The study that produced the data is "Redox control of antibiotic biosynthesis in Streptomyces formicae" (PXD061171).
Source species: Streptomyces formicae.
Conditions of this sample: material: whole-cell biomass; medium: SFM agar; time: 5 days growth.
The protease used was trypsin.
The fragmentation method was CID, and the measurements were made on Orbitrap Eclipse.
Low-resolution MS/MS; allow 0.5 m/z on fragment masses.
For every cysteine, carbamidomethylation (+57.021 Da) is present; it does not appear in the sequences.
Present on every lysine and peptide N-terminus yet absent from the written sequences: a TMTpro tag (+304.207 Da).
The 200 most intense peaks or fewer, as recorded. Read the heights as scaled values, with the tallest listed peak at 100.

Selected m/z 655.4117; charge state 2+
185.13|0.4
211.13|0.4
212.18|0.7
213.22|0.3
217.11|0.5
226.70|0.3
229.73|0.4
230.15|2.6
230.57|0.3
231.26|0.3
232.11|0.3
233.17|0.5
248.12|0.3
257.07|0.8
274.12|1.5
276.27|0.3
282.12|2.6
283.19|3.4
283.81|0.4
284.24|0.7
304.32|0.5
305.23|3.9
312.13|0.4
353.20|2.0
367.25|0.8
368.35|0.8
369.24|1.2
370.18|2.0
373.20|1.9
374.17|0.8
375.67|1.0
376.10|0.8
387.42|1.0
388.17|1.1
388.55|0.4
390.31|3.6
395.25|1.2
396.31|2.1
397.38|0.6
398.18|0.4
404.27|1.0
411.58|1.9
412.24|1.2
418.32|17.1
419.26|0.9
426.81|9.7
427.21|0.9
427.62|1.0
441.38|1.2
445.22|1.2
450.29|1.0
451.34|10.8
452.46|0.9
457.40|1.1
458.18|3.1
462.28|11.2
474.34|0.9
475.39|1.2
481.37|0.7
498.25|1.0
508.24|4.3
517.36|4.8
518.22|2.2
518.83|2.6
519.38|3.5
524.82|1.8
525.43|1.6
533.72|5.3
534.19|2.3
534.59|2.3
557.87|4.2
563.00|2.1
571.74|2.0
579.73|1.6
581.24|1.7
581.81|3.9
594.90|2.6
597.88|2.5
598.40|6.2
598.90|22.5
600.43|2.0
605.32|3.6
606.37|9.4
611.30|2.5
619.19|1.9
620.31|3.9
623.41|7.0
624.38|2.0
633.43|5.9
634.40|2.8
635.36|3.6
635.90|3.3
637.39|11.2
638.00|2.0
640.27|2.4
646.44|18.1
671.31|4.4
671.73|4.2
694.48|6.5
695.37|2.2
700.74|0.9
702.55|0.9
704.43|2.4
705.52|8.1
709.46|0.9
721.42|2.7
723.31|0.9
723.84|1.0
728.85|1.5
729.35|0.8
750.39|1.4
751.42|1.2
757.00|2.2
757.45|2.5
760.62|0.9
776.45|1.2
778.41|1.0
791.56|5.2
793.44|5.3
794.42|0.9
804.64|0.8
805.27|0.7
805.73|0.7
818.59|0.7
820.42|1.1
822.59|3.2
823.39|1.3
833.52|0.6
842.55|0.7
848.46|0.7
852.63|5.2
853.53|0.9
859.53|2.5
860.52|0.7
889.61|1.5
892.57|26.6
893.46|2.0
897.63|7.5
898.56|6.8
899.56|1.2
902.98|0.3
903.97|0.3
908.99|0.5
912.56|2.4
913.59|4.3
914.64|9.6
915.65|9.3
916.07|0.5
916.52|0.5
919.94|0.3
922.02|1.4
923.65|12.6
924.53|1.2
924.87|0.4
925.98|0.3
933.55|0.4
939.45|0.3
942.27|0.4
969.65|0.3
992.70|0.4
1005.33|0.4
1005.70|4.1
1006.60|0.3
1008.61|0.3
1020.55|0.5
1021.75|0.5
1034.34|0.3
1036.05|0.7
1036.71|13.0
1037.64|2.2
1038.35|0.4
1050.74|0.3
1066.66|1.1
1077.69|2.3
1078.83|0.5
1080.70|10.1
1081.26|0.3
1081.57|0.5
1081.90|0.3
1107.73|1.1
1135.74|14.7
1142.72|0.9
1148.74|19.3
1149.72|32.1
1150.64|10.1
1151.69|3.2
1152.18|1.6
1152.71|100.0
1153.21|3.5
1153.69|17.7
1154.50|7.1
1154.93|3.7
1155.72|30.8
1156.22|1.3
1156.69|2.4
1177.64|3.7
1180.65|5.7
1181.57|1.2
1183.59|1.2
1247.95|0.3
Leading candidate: LTSVFALVR
Assignment confidence: secure, 99%
Alternative assignments: nothing close
Mods: only the fixed ones
Monoisotopic mass: 1308.8090 Da
Precursor mass error: -0.1 ppm
Backbone bonds with an ion: 8 of 8
Species: Streptomyces formicae
Neutral mass: 1308.809 Da
Order not shown by the fragments: none
Marked peaks:
390.31,a1
396.31,y7(2+)
418.32,b1
419.26,b1 isotope
519.38,b2
605.32,y5
606.37,b3
646.44,precursor-H2O(2+)
704.43,y6
705.52,b4
791.56,y7
852.63,b5
853.53,b5 isotope
892.57,y8
893.46,y8 isotope
923.65,b6
924.53,b6 isotope
1036.71,b7
1037.64,b7 isotope
1135.74,b8